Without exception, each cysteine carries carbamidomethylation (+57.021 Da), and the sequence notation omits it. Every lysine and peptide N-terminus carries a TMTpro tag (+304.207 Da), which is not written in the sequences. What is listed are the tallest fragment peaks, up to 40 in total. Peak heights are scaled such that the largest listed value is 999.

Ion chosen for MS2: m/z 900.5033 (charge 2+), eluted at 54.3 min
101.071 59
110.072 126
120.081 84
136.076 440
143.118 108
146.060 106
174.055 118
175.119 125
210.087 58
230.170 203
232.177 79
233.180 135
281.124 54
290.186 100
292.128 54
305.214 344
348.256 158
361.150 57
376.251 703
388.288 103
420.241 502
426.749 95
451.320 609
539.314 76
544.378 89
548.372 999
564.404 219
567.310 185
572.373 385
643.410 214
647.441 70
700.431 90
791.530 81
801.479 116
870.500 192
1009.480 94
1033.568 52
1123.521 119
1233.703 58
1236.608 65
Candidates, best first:
1. DFPETN[+0.9840]NILK | good, 95%
Modified residues: deamidation on N6 | Elemental formula: C69[13C]14H132N14[15N]4O25 | Error: -2.3 ppm | Matched intensity: 32% | Cleavages seen: 6 of 9 | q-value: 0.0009 | Protein: GMP synthase [glutamine-hydrolyzing] (GMPS, P49915) | Protein positions: 458-467 | Measured neutral mass: 1798.992 Da
Peak assignments:
120.08  F immonium
305.21  cleaved tag
420.24  b1+
451.32  y1+
539.31  a2+
564.40  y2+
567.31  b2+
791.53  y4+
1009.48  b6+
1123.52  b7+
1233.70  y8+
1236.61  b8+

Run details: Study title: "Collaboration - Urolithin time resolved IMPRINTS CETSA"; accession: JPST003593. The biological material was derived from Homo sapiens. Time-resolved IMPRINTS-CETSA was used to profile changes in protein thermal stability and abundance in HEK293 cells treated with urolithin. Cells from three biological replicates treated with DMSO or urolithin for 30 min, 2 h, 6 h and 12 h were heated and multiplexed with TMT16 labels, and each multiplex was fractionated before LC-MS. Conditions of this sample: strain: HEK293; material: cells; fraction: 8. The digest was prepared with trypsin. For these measurements the instrument was Q Exactive and fragmentation was done by HCD.